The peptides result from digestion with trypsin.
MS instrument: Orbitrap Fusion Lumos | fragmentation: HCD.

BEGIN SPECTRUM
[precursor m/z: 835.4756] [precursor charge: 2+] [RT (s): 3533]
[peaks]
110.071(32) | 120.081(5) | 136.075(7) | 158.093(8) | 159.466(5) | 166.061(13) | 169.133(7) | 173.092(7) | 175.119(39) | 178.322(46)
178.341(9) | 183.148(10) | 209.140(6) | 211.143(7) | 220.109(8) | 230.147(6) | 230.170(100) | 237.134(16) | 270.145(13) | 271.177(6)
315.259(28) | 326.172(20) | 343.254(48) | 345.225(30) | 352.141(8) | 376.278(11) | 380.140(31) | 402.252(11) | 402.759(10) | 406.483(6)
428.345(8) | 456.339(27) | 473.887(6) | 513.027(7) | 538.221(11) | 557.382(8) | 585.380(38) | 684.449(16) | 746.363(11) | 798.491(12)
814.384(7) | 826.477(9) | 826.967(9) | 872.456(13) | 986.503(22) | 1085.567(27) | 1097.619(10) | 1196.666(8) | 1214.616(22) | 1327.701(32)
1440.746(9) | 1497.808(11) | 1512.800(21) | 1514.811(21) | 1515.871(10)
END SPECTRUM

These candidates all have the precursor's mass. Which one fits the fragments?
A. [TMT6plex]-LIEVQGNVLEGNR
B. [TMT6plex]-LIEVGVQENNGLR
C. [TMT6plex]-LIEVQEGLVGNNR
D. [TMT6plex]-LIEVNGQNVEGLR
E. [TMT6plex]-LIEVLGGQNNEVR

The answer is D. Looking at matched b and y ions, we get 9 for A, 11 for B, 9 for C, 14 for D and 9 for E.

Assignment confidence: confident
Ion assignments: y1-NH3 = 158.093, y1 = 175.119, intact tag = 230.170, y2-NH3 = 271.177, a1 = 315.259, b1 = 343.254, y3 = 345.225, a2 = 428.345, b2 = 456.339, a3 = 557.382, b3 = 585.380, b4 = 684.449, b5 = 798.491, p-H2O++ = 826.477, p-NH3++ = 826.967, y8 = 872.456, y9 = 986.503, y10 = 1085.567, b8 = 1097.619, b9 = 1196.666, y11 = 1214.616, y12 = 1327.701